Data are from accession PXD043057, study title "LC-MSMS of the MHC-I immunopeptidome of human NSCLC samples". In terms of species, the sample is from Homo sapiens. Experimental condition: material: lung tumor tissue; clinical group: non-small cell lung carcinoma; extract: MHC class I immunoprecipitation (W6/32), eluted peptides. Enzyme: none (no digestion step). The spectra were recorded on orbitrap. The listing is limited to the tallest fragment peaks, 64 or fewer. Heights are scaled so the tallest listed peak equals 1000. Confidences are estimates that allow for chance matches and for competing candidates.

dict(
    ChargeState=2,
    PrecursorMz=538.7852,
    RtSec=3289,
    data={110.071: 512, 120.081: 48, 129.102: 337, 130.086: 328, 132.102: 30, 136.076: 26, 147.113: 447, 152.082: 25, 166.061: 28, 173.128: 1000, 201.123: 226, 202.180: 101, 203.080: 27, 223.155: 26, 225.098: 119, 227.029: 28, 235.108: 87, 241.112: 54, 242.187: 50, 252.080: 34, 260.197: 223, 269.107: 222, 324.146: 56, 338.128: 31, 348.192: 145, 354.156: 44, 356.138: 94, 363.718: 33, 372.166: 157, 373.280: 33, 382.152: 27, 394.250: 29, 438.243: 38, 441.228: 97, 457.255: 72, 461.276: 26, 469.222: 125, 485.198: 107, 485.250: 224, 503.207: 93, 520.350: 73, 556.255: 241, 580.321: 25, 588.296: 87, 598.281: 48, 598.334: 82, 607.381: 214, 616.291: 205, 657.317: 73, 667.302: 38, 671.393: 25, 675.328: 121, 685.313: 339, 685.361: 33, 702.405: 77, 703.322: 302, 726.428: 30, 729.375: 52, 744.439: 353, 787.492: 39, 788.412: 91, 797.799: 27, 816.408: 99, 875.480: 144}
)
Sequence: SLFHLMLCL, 99%
Modifications: none; Formula: C50H81N11O11S2; Protein match: Serine incorporator 3 (SERINC3, Q13530); Position in protein: 406-414; Taxon: Homo sapiens
Fragment matches: 110.071 immonium H, 120.081 immonium F, 132.102 y1, 173.128 a2, 201.123 b2, 235.108 y2, 348.192 b3, 457.255 a4, 485.250 b4, 580.321 b5-H2O, 598.334 b5, 729.375 b6
Probable second peptide in the scan: SLMHSFILK (2+, m/z 538.30): 147.113 y1, 260.197 y2, 373.280 y3, 469.222 b4, 520.350 y4, 556.255 b5, 607.381 y5, 703.322 b6, 744.439 y6, 816.408 b7, 875.480 y7